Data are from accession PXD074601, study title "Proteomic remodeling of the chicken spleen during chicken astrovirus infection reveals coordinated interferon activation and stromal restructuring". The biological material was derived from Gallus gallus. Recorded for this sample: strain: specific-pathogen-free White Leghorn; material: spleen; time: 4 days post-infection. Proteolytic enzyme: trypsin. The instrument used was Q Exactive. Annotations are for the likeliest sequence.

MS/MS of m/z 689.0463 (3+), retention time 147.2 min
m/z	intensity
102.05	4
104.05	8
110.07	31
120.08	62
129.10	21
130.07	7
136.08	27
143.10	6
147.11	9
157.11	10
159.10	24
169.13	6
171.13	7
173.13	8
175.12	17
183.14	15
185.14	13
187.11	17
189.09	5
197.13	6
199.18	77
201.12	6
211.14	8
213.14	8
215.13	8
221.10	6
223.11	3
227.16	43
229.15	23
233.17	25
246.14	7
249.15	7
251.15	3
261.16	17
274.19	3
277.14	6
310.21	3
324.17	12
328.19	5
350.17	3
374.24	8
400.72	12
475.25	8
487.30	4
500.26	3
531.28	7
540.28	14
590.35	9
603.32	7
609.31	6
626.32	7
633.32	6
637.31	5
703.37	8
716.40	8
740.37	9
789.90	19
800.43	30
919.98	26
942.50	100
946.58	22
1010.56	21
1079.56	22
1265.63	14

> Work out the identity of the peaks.
mz,ion
175.12,y1 +R
603.32,y5
716.40,y6 +L
942.50,y8 +PE
1079.56,y9 +H
540.28,y9²⁺
1265.63,y10 +W
633.32,y10²⁺
740.37,y12²⁺ +DV
789.90,y13²⁺ +V
919.98,y15²⁺ +FI
374.24,b3 +LIF
531.28,y9-H2O²⁺
328.19,int. IVD
475.25,int. FIVD
110.07,immonium H
120.08,immonium F

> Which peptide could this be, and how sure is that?
LIFIVDVWHPELTAQQR
Confidence in the match: 0.99

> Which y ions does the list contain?
y1, y5, y6, y8, y9, y10, y12, y13 and y15.

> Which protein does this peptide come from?
Aspartate beta-hydroxylase (ASPH, A0A8V0XMH1), residues 745 to 761.